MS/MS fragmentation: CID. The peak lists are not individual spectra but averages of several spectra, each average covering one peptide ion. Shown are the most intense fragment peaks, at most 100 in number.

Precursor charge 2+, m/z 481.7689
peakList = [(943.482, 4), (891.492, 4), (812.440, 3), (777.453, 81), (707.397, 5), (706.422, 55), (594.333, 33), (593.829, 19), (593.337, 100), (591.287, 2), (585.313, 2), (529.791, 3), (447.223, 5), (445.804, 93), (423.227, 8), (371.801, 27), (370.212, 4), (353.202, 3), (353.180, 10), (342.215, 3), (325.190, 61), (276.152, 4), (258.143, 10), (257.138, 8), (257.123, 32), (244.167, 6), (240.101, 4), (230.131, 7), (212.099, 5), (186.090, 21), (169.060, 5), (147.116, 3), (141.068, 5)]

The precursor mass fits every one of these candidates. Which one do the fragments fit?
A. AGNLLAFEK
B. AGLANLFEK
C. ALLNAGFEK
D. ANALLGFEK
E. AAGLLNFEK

ANALLGFEK (D).

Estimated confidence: 99%
Interpreted peaks:
147.116 → y1
276.152 → y2
423.227 → y3
593.337 → y5
706.422 → y6
777.453 → y7
891.492 → y8
186.090 → b2
257.123 → b3
370.212 → b4
258.143 → y2-H2O
169.060 → b2-NH3
240.101 → b3-NH3
353.180 → b4-NH3
342.215 → a4
447.223 → LGFE internal
594.333 → y5 isotope